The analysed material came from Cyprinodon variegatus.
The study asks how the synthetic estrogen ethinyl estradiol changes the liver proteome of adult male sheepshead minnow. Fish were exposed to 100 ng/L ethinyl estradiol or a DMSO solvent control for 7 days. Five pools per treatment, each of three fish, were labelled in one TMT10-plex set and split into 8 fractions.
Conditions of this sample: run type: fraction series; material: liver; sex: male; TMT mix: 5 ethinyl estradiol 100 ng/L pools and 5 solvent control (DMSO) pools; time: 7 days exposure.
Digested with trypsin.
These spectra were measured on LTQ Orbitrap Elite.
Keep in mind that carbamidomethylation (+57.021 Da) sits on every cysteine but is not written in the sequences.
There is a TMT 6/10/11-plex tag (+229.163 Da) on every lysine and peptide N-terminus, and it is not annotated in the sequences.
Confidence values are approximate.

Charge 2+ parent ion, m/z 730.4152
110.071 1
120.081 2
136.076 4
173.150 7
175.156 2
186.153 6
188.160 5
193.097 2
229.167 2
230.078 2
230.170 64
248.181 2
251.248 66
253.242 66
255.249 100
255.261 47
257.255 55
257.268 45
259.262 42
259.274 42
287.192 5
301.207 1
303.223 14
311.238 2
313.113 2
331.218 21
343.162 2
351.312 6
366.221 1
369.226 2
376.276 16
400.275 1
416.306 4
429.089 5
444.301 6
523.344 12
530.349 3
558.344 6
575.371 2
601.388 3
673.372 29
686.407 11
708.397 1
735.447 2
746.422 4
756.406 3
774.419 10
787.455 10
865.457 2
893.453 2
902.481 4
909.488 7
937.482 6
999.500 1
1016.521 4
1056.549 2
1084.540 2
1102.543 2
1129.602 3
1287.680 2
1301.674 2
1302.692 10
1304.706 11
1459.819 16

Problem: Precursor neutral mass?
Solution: Neutral mass = 2 × (m/z − 1.00728) = 1458.816 Da.

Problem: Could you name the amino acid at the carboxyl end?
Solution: Residue: lysine (K).

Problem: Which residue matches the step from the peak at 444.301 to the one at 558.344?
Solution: Gap of 114.043 observed, consistent with residue mass 114.043 for asparagine (N).

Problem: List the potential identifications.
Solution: TLNDTYFK - 0.99

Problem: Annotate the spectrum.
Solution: imm. F 120.081; imm. Y 136.076; whole tag 230.170; a1 303.223; b1 331.218; internal LND 343.162; y1 376.276; a2 416.306; b2 444.301; y2 523.344; a3 530.349; b3 558.344; b4 673.372; y3 686.407; a5 746.422; b5-H2O 756.406; b5 774.419; y4 787.455; y5 902.481; a6 909.488; b6 937.482; y6-NH3 999.500; y6 1016.521; a7 1056.549; b7 1084.540; y7 1129.602; parent 1459.819

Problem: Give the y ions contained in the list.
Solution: y1, y2, y3, y4, y5, y6 and y7.